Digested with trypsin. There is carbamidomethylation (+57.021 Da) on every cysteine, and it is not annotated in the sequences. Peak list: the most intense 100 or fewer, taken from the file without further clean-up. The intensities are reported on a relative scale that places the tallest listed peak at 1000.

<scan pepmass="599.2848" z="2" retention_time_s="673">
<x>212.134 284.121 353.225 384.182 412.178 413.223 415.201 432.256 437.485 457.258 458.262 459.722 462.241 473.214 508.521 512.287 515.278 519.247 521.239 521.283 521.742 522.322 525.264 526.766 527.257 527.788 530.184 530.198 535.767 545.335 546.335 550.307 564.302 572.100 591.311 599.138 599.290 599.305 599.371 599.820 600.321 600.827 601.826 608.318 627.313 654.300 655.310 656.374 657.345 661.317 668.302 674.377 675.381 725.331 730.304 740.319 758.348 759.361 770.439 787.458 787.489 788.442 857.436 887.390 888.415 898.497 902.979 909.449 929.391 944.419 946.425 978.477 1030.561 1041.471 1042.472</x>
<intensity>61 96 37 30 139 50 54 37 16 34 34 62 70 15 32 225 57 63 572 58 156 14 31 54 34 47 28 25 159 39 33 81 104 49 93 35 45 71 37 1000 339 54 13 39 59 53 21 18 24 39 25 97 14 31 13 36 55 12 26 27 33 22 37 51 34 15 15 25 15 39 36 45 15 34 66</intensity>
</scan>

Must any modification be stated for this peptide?
No modifications to list.

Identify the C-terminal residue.
Arginine [R].

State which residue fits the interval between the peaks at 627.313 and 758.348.
Gap: 131.035 | Match: methionine (M) | Residue mass: 131.040

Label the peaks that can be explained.
413.223 y3 +HTR, 512.287 y4 +V, 627.313 y5 +D, 758.348 y6 +M, 887.390 y7 +E, 944.419 y8 +G, 1041.471 y9 +P, 521.239 y9 2+, 284.121 int PGE, 530.184 int PGEMD, 521.742 y9 2+ M+1

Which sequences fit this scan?
GVPGEMDVHTR, probability 0.99

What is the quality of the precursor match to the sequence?
Calc. m/z 599.2877, error -4.8 ppm.

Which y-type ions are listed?
y3, y4, y5, y6, y7, y8 and y9.

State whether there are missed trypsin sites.
None were missed.